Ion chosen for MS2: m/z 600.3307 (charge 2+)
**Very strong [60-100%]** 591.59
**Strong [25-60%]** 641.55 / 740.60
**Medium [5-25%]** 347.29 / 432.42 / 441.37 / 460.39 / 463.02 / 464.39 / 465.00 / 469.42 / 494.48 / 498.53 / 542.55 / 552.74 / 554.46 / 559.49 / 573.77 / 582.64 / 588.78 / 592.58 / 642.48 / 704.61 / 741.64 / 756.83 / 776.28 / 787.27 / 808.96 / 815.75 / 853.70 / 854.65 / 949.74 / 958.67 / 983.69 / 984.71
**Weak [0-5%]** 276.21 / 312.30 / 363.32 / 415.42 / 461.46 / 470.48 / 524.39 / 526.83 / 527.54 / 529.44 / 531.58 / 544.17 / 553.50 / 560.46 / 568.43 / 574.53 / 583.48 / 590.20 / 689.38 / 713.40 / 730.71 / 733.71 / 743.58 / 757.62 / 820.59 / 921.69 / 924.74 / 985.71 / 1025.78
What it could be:
1. FGAAIVSLEHR	almost certain, 99%
Chemical formula: C54H86N16O15; Precursor mass error: +0.8 ppm; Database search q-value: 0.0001; Precursor neutral mass: 1198.647 Da; Stretches of unproven order: F1-G2
Matched peaks: {"b3": 276.21, "y2": 312.30, "b4": 347.29, "a5": 432.42, "y3": 441.37, "b5": 460.39, "b5 M+1": 461.46, "y9^2": 498.53, "y4": 554.46, "b6": 559.49, "b6 M+1": 560.46, "p-H2O^2": 591.59, "y5": 641.55, "y5 M+1": 642.48, "y6": 740.60, "y6 M+1": 741.64, "y7": 853.70, "y7 M+1": 854.65, "y8": 924.74, "b10": 1025.78}

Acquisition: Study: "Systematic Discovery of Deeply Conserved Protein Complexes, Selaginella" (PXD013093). The sample analysed here came from Selaginella moellendorffii. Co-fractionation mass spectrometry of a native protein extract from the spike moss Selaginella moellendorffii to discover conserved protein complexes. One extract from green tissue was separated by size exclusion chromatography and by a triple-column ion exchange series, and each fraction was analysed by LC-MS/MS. Experimental condition: run type: fraction series; material: green tissue; extract: native protein extract, size exclusion chromatography; fraction: SEC fraction 26. Proteins were subjected to digestion with trypsin. Spectra from Orbitrap Fusion Lumos. Fragment tolerance: 0.5 m/z.